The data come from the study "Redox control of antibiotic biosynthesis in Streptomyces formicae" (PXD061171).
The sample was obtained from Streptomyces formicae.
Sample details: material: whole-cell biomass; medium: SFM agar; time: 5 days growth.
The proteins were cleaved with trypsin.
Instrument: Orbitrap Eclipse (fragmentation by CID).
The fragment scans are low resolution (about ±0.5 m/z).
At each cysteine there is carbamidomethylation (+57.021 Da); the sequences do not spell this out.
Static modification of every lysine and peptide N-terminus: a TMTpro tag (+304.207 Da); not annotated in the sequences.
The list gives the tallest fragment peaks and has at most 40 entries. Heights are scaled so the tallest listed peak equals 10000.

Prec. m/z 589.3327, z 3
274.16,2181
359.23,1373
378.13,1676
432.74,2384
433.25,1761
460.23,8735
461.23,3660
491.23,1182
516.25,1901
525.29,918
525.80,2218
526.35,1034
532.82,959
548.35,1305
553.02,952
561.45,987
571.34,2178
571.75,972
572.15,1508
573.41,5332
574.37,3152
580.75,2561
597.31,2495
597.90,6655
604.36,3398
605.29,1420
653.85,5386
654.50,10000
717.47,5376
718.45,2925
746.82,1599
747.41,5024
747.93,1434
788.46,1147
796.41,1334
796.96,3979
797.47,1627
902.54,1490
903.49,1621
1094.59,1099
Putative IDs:
1) DALLFDDVLWVR	confident, 99%
Molecular formula: C77[13C]7H129N17[15N]2O22
Theoretical neutral mass: 1764.9735 Da
Backbone bonds with an ion: 9 of 11
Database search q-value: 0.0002
Protein: Arginine deiminase (arcA, A0A291QI64)
Location: 33-44
Species: Streptomyces formicae
Residues whose order the peaks leave open: D1-A2
Assignments: 274.16 -> y2, 359.23 -> b4²⁺, 432.74 -> b5²⁺, 460.23 -> y3, 461.23 -> y3 iso1, 491.23 -> b2, 516.25 -> y8-H2O²⁺, 525.29 -> y8²⁺, 573.41 -> y4, 597.31 -> b8²⁺, 604.36 -> b3, 605.29 -> b3 iso1, 653.85 -> b9²⁺, 717.47 -> b4, 718.45 -> b4 iso1, 746.82 -> b10²⁺, 796.41 -> b11²⁺, 902.54 -> y7, 1094.59 -> b7